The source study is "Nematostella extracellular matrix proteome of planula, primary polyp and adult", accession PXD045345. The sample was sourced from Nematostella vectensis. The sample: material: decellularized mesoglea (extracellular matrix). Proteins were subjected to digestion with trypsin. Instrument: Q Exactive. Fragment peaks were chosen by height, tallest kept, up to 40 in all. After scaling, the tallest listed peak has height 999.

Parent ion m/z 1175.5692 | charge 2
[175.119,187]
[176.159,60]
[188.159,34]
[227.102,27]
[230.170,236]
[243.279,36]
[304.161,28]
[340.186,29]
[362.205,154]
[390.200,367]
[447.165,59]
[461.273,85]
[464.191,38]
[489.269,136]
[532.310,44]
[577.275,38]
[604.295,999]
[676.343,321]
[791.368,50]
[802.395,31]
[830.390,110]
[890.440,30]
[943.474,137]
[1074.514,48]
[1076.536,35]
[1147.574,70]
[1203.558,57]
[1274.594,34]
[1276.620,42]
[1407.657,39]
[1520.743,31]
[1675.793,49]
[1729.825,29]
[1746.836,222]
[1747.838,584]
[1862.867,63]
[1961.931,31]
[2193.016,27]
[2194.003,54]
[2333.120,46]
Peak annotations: 175.12 is y(1), 227.10 is internal PE, 230.17 is whole tag, 304.16 is y(2), 340.19 is internal PEL, 362.21 is a(1), 390.20 is b(1), 447.17 is y(3)-NH3, 461.27 is a(2), 464.19 is y(3), 489.27 is b(2), 577.28 is y(4), 604.30 is b(3), 676.34 is y(5), 791.37 is y(6), 802.40 is a(5), 830.39 is b(5), 890.44 is y(7), 943.47 is b(6), 1074.51 is b(7), 1076.54 is y(9), 1147.57 is y(10), 1203.56 is b(8), 1274.59 is b(9), 1276.62 is y(11), 1407.66 is y(12), 1520.74 is y(13), 1746.84 is y(15)
Peptide candidates:
- [TMT6plex]-C[Carbamidomethyl]VDPELMEASVVDVIC[Carbamidomethyl]ER: very strong, 99%
Mods: a TMT 6/10/11-plex tag on the N-terminus, carbamidomethylation on C1 and carbamidomethylation on C16; Theoretical neutral mass: 2349.1217 Da; Precursor mass error: +0.9 ppm; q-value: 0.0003; Source protein: Vacuolar protein sorting-associated protein 51 homolog (NEMVEDRAFT_v1g123181, A7SLY1); Taxon: Nematostella vectensis; Order not fixed by the main ion series: P4-E5, S10-V11